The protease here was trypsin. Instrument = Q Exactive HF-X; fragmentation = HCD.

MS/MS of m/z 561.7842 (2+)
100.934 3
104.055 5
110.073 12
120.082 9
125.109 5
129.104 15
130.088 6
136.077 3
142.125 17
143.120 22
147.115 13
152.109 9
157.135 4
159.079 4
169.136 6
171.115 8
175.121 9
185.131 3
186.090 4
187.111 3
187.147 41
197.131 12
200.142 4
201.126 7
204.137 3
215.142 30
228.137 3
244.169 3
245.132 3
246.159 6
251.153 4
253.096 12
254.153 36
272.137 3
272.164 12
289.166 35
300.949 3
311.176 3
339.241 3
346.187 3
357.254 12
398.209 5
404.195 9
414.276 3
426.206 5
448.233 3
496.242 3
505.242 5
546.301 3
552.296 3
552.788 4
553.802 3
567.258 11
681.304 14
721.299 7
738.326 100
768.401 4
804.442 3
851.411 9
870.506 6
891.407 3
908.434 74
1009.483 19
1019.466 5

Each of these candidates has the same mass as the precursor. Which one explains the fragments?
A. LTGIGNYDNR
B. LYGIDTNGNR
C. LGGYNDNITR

A, that is, LTGIGNYDNR. Matched b and y ions per candidate: 13 for A, 5 for B and 5 for C.

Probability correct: 90%
Peak assignments: Y immonium = 136.077, int GI-CO = 143.120, int TG = 159.079, int GI = 171.115, y1+ = 175.121, a2+ = 187.147, b2-H2O+ = 197.131, b2+ = 215.142, int GIG = 228.137, a3+ = 244.169, b3-H2O+ = 254.153, y2-NH3+ = 272.137, b3+ = 272.164, y2+ = 289.166, y3+ = 404.195, y7++ = 426.206, y9-H2O++ = 496.242, y9++ = 505.242, parent-H2O++ = 552.788, y4+ = 567.258, y5+ = 681.304, y6-NH3+ = 721.299, y6+ = 738.326, y7+ = 851.411, y8-NH3+ = 891.407, y8+ = 908.434, y9+ = 1009.483